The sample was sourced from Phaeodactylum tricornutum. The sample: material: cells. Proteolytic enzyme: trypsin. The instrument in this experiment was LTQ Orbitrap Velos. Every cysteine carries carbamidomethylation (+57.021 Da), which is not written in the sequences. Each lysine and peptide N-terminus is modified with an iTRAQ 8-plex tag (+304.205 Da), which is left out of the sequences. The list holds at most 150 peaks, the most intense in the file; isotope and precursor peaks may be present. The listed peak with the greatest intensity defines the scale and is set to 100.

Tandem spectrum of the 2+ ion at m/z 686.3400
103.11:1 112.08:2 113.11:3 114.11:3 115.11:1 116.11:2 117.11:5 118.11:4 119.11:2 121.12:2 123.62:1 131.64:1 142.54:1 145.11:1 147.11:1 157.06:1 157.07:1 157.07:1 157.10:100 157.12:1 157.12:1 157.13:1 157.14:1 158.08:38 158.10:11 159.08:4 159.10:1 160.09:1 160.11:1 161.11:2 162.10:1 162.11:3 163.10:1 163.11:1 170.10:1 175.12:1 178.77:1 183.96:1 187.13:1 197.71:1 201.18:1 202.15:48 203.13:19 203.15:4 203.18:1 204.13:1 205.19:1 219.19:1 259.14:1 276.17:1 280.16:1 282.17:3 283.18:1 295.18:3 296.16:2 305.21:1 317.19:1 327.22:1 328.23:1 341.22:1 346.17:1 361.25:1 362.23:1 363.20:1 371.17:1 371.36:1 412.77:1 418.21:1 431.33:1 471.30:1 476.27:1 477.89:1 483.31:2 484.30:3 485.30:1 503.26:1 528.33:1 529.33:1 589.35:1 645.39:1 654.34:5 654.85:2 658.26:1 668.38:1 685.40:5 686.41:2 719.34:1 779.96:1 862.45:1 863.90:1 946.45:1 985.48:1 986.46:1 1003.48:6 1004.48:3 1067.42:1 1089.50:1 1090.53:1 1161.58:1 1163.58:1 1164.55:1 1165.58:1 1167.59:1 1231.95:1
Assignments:
- 175.12: y1
- 276.17: y2
- 363.20: y3
- 362.23: b1
- 476.27: b3
- 589.35: b4
- 862.45: b7
- 259.14: y2-17
- 346.17: y3-17
- 503.26: y5-64
- 654.34: precursor-64(2+)
- 113.11: tag reporter
- 114.11: tag reporter
- 115.11: tag reporter
- 116.11: tag reporter
- 117.11: tag reporter
- 118.11: tag reporter
- 119.11: tag reporter
- 121.12: tag reporter
- 654.85: precursor-64(2+) M+1
Peptide: GGGLSEGM[Oxidation]STR
Probability: 0.60
Neutral mass: 1370.665 Da